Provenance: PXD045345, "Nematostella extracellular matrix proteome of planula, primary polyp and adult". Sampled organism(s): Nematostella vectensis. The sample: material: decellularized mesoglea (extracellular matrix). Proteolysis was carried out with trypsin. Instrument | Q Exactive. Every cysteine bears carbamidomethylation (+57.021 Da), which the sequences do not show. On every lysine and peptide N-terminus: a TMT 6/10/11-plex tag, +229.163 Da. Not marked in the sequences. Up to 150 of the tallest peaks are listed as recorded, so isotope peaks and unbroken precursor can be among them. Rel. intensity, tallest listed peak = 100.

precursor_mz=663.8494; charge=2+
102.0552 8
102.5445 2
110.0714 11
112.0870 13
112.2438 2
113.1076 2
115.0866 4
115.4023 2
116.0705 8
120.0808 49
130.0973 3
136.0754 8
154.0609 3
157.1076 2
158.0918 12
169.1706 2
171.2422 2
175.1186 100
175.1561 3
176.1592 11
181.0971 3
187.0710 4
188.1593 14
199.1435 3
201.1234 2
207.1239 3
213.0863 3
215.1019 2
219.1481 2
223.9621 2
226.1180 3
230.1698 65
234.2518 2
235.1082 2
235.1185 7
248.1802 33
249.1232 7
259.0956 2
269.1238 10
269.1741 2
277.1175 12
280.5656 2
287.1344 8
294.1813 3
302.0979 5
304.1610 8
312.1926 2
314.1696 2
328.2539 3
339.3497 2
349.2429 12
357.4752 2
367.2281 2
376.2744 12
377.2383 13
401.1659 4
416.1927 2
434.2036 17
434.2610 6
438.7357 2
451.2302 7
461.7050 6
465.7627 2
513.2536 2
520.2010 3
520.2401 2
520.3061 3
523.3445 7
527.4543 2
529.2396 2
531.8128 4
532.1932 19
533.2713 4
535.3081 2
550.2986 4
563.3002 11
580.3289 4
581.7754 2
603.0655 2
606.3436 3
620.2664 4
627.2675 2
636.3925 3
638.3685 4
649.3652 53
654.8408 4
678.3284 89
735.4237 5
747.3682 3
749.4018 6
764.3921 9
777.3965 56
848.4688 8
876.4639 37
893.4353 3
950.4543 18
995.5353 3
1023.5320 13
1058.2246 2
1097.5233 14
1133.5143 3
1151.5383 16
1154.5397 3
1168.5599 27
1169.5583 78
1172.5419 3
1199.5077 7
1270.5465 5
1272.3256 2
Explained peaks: [(175.12, "y1+"), (304.16, "y2+"), (451.23, "y3+"), (550.30, "y4+"), (649.37, "y5+"), (764.39, "y6+"), (893.44, "y7+"), (950.45, "y8+"), (377.24, "b1+"), (434.26, "b2+"), (563.30, "b3+"), (678.33, "b4+"), (777.40, "b5+"), (876.46, "b6+"), (1023.53, "b7+"), (157.11, "y1-H2O+"), (158.09, "y1-NH3+"), (287.13, "y2-NH3+"), (434.20, "y3-NH3+"), (533.27, "y4-NH3+"), (747.37, "y6-NH3+"), (349.24, "a1+"), (535.31, "a3+"), (749.40, "a5+"), (848.47, "a6+"), (995.54, "a7+"), (654.84, "precursor-H2O++"), (187.07, "internal GE"), (199.14, "internal VV"), (215.10, "internal DV"), (249.12, "internal FE-CO"), (277.12, "internal FE"), (302.10, "internal GED"), (314.17, "internal DVV"), (401.17, "internal GEDV"), (102.06, "E immonium"), (112.09, "R-NH3 immonium"), (120.08, "F immonium"), (230.17, "intact tag")]
Hits:
* FGEDVVFER (very strong)
Mods: only the fixed ones | Mass error: +1.8 ppm | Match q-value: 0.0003 | Stretches of unproven order: none